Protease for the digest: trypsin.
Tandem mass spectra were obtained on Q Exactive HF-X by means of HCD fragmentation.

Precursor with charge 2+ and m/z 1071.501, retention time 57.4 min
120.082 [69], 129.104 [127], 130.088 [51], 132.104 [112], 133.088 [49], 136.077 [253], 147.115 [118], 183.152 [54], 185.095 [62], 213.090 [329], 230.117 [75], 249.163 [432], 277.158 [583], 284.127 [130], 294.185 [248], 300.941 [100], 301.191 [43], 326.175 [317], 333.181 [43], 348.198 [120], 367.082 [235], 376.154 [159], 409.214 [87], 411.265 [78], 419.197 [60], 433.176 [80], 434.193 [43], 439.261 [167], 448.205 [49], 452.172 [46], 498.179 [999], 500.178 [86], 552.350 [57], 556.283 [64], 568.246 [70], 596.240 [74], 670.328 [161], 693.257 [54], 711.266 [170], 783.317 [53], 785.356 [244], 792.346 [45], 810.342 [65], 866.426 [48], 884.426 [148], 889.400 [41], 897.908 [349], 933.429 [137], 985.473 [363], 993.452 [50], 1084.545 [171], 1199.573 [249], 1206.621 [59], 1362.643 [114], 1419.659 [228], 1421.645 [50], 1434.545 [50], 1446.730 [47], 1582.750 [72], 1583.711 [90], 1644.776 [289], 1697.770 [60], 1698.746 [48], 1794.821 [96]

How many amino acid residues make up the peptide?
It contains 18 residues.

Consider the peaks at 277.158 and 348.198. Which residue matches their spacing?
The interval measures 71.040 and matches alanine (A), residue mass 71.037.

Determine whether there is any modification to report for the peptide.
No reportable modification.

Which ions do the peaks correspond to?
147.115 y1 +K
294.185 y2 +F
409.214 y3 +D
556.283 y4 +F
670.328 y5 +N
785.356 y6 +D
884.426 y7 +V
985.473 y8 +T
1084.545 y9 +V
1199.573 y10 +D
1362.643 y11 +Y
1419.659 y12 +G
1697.770 y14 +DY
1794.821 y15 +P
897.908 y15(2+)
933.429 y16(2+) +A
277.158 b2 +LY
348.198 b3 +A
129.104 y1-H2O
130.088 y1-NH3
889.400 y15-NH3(2+)
249.163 a2
185.095 PD-CO internal
213.090 PD internal
284.127 APD internal
376.154 PDY internal
433.176 PDYG internal
596.240 PDYGY internal
711.266 PDYGYD internal
120.082 imm F
136.077 imm Y

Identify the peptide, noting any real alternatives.
LYAPDYGYDVTVDNFDFK (near certain)

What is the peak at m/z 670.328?
Identity of m/z 670.328: y5 - the last 5 residues (NFDFK), charge 1+.